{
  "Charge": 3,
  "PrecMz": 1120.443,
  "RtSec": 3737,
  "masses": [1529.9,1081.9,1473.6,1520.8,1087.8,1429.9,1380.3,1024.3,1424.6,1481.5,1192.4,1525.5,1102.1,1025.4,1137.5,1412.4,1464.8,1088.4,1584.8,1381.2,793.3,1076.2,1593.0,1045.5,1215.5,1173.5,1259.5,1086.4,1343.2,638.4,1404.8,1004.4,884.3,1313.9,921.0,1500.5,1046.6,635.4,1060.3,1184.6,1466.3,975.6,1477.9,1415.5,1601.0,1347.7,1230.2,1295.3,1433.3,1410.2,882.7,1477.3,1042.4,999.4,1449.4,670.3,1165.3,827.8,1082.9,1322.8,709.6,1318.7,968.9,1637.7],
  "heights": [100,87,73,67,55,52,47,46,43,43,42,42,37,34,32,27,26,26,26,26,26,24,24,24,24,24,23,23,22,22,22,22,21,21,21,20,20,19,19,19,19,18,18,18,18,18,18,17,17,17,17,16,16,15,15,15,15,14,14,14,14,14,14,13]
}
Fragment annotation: 638.4 is y5, 884.3 is y7 +DM, 1295.3 is y10 +S(+79.97)DE, 1525.5 is y12 +DD, 827.8 is y13^2 +E, 1042.4 is y16^2 +KDW, 1192.4 is y18^2 +NW, 1322.8 is y20^2 +FN, 882.7 is y20^3, 1380.3 is y21^2 +D, 1429.9 is y22^2 +V, 1473.6 is y23^2 +S, 1529.9 is y24^2 +L, 1404.8 is b11, 975.6 is b15^2, 1593.0 is b25^2, 1086.4 is y17-98^2, 1424.6 is y23-98^2, 1259.5 is b10-17, 921.0 is y14^2 or y21^3, 1087.8 is p-98^3
Shortlist: {"NWLSVDFNNWKDWEDDS(+79.97)DEDMSNFDR": "90%", "NWLSVDFNNWKDWEDDSDEDMS(+79.97)NFDR": "10%"}
Localization is not certain.
Modifications: phosphorylation on S17
Calculated monoisotopic mass: 3358.2823 Da
Share of listed intensity explained: 40%
Source protein: Prostaglandin E synthase 3 (Ptges3, Q9R0Q7)
Organism: Mus musculus
Peptide ends: one end was not made by the enzyme
Residues the ladder does not order: N1-W2, F7-N8, N9-W10, D12-W13, S17-E19, D20-M21, S22-D25

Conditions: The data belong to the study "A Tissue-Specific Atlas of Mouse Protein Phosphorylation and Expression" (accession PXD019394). Sample: Mus musculus. Sample details: run type: fraction series; material: testis; extract: phosphopeptides, SCX-IMAC enrichment; fraction: 7. The peptides result from digestion with trypsin. Fragmentation by CID; spectra measured on LTQ Orbitrap. Fragment masses are of low resolution, good to about 0.5 m/z.